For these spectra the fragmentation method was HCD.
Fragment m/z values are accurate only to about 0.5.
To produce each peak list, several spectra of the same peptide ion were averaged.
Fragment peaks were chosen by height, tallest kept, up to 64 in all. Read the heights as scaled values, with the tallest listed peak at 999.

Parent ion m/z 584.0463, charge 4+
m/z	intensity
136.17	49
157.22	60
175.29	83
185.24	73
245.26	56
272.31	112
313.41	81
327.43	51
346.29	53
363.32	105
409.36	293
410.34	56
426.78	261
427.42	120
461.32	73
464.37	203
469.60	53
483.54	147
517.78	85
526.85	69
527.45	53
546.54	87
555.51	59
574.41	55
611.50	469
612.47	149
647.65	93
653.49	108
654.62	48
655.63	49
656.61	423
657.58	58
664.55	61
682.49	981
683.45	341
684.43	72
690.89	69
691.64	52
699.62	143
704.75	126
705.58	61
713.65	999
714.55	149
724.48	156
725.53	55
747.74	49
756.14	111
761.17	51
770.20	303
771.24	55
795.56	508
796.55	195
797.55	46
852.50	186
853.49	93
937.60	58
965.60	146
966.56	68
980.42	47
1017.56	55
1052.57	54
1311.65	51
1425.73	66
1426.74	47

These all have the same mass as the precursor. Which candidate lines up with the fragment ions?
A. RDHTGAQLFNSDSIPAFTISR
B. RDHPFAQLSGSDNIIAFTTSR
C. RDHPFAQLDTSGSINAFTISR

Answer: B

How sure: 0.99
Interpreted peaks: 175.29: y1+ | 363.32: y3+ | 464.37: y4+ | 611.50: y5+ | 682.49: y6+ | 795.56: y7+ | 272.31: b2+ | 409.36: b3+ | 653.49: b5+ | 327.43: b5++ | 724.48: b6+ | 852.50: b7+ | 426.78: b7++ | 965.60: b8+ | 483.54: b8++ | 1052.57: b9+ | 526.85: b9++ | 555.51: b10++ | 1311.65: b12+ | 656.61: b12++ | 1425.73: b13+ | 713.65: b13++ | 770.20: b14++ | 157.22: y1-H2O+ | 245.26: y2-NH3+ | 346.29: y3-NH3+ | 664.55: y6-H2O+ | 546.54: b10-H2O++ | 647.65: b12-H2O++ | 761.17: b14-H2O++ | 937.60: a8+ | 704.75: b13-H2O++ or b13-NH3++ | 410.34: b3+ iso1 | 612.47: y5+ iso1 | 654.62: b5+ iso1 | 683.45: y6+ iso1 | 725.53: b6+ iso1 | 796.55: y7+ iso1 | 853.49: b7+ iso1 | 966.56: b8+ iso1 | 1426.74: b13+ iso1